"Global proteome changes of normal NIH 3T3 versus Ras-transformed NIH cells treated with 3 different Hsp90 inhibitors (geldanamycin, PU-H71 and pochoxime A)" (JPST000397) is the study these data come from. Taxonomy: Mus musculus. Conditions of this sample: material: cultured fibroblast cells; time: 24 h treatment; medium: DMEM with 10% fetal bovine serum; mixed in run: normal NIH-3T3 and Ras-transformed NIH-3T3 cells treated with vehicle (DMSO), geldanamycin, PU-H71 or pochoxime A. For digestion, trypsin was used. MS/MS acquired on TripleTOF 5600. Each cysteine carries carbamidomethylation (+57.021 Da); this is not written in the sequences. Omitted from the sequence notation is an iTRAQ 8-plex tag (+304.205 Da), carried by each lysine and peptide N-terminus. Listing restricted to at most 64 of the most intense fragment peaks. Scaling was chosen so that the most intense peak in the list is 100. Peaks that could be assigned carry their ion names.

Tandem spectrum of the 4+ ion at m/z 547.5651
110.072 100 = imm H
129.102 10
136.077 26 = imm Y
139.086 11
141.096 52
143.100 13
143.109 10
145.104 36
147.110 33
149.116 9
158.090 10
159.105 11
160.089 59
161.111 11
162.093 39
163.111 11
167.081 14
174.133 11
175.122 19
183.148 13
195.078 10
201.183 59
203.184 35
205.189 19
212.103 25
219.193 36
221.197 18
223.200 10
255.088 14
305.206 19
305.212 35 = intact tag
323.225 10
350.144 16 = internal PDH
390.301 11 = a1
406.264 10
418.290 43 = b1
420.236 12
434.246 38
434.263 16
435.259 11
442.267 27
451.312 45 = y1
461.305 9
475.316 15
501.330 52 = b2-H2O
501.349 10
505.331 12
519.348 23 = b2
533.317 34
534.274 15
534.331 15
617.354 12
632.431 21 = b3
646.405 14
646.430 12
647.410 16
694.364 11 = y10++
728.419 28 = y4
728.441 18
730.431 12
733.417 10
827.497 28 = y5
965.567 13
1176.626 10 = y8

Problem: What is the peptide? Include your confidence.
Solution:
#1 ITLPAPNPDHVGGYK: 99%

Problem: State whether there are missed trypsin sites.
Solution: None present.

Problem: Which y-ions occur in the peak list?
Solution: y1, y4, y5, y8 and y10.